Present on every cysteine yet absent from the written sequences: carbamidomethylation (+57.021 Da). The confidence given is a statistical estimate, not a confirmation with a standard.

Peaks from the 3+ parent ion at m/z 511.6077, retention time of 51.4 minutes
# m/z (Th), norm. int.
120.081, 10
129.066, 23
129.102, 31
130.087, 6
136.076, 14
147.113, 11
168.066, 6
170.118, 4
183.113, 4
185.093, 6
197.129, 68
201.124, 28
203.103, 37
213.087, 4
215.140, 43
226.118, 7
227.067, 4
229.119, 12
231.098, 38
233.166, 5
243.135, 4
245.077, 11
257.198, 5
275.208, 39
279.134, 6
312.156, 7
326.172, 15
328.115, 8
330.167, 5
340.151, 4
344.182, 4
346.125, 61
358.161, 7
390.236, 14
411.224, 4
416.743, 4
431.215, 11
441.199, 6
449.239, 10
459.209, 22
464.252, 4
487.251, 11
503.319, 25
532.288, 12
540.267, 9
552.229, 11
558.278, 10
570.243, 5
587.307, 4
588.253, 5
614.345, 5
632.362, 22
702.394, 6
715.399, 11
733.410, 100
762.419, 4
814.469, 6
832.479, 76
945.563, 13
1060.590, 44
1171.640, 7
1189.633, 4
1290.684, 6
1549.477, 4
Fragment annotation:
mz,ion
147.113,y1
275.208,y2
390.236,y3
503.319,y4
632.362,y5
733.410,y6
832.479,y7
416.743,y7 2+
945.563,y8
1060.590,y9
1189.633,y10
1290.684,y11
243.135,b2
344.182,b3
588.253,b5
129.102,y1-H2O
130.087,y1-NH3
257.198,y2-H2O
715.399,y6-H2O
814.469,y7-H2O
326.172,b3-H2O
570.243,b5-H2O
215.140,a2
183.113,VT-H2O internal
201.124,VT internal
203.103,TE-CO internal
213.087,TE-H2O internal
227.067,ED-H2O internal
229.119,DI internal
231.098,TE internal
245.077,ED internal
312.156,VTE-H2O internal
328.115,TED-H2O internal
330.167,VTE internal
340.151,EDI-H2O internal
346.125,TED internal
358.161,EDI internal
459.209,ITED internal
Best match: EITEDIVTELDKK
Match confidence: 99%
Modified residues: none | Error: +2.1 ppm | Cleavages seen: 11 of 12 | Protein match: Chromosome partition protein Smc (smc, A0A0B7GWL8) | Order not shown by the fragments: E1-I2

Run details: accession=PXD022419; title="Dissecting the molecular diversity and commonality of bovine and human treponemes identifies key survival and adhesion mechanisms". The sample: organism: Treponema phagedenis; material: cell pellet. Proteins were cut into peptides with trypsin. Recorded on Q Exactive.